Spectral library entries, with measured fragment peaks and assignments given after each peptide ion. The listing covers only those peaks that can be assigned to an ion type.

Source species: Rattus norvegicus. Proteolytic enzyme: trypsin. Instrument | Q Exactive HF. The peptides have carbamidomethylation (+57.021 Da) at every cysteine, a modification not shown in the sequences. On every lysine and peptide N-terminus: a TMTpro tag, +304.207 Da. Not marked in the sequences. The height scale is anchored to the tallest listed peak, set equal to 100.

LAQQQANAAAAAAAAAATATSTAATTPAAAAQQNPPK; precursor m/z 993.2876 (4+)
<169.097, 3> = PA internal,
<214.119, 4> = AAA internal,
<240.134, 3> = PAA internal,
<257.124, 3> = QQ internal,
<285.156, 4> = AAAA internal,
<305.214, 3> = cleaved tag,
<311.171, 3> = PAAA internal,
<382.208, 4> = PAAAA internal,
<418.299, 3> = b1+,
<451.320, 20> = y1+,
<510.267, 5> = PAAAAQ internal,
<548.373, 23> = y2+,
<617.394, 4> = b3+,
<627.416, 3> = y3-H2O+,
<645.426, 100> = y3+,
<745.453, 5> = b4+,
<759.469, 19> = y4+,
<870.502, 5> = y5-NH3+,
<873.512, 9> = b5+,
<887.528, 6> = y5+,
<944.549, 13> = b6+,
<998.563, 3> = y6-NH3+,
<1015.587, 5> = y6+,
<1058.592, 12> = b7+,
<1086.624, 6> = y7+,
<1112.603, 3> = b8-NH3+,
<1129.629, 71> = b8+,
<1157.663, 4> = y8+,
<1183.639, 5> = b9-NH3+,
<1200.666, 53> = b9+,
<1228.704, 3> = y9+,
<1254.678, 5> = b10-NH3+,
<1271.704, 58> = b10+,
<1325.715, 4> = b11-NH3+,
<1342.741, 62> = b11+,
<1379.762, 4> = y11-NH3+,
<1396.788, 26> = y11+,
<1413.778, 58> = b12+,
<1484.815, 47> = b13+,
<1497.839, 4> = y12+,
<1555.851, 39> = b14+,
<1626.889, 24> = b15+,
<1697.928, 14> = b16+,
<1768.967, 4> = b17+,
<1870.013, 3> = b18+,
<1923.038, 5> = b19-H2O+,
<2042.092, 3> = b20+
Probability correct: 0.99